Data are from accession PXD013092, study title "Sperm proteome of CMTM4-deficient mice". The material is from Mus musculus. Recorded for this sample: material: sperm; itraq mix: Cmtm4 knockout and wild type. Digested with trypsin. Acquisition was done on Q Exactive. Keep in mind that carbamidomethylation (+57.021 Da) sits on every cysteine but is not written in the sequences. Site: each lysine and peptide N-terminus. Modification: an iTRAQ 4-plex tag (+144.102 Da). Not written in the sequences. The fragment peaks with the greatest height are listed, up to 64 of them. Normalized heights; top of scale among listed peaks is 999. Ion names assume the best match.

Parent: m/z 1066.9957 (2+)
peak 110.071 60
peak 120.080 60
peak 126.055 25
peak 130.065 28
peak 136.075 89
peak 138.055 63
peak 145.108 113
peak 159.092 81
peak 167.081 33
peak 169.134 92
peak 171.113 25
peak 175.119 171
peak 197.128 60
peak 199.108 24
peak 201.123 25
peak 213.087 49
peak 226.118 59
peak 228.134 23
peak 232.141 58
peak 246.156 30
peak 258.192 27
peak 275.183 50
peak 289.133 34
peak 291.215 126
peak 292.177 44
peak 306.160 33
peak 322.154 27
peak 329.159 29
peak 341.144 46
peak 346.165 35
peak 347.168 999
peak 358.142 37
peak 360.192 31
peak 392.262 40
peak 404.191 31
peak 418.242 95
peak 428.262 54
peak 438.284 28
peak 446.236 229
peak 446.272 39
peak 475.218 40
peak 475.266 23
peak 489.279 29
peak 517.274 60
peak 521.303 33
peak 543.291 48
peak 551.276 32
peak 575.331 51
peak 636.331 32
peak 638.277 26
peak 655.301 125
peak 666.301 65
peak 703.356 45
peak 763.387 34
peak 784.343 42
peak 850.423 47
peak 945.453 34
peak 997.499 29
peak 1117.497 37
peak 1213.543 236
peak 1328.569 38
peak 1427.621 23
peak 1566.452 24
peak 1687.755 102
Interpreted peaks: b2 = 347.17; y9 = 1213.54; b3 = 446.24; y1 = 175.12; y4 = 655.30; whole tag = 145.11; y13 = 1687.76; a3 = 418.24; int. VP-CO = 169.13; Imm-Y = 136.08; Imm-W = 159.09; int. VP = 197.13; b1 = 232.14; b4 = 543.29; y5 = 784.34; int. PVYD = 475.22; y10 = 1328.57; y2-NH3 = 289.13; y2 = 306.16; int. PVY = 360.19; b2-H2O = 329.16; y4-NH3 = 638.28
Ranking:
  SDVPVYDGSWVEWYMR (confidence 99%)
Elemental formula: C96[13C]3H137N22[15N]O28S
Calculated monoisotopic mass: 2131.9795 Da
Precursor mass error: -1.2 ppm
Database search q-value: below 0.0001
Source protein: 3-mercaptopyruvate sulfurtransferase (Mpst, Q99J99)
Measured neutral mass: 2131.977 Da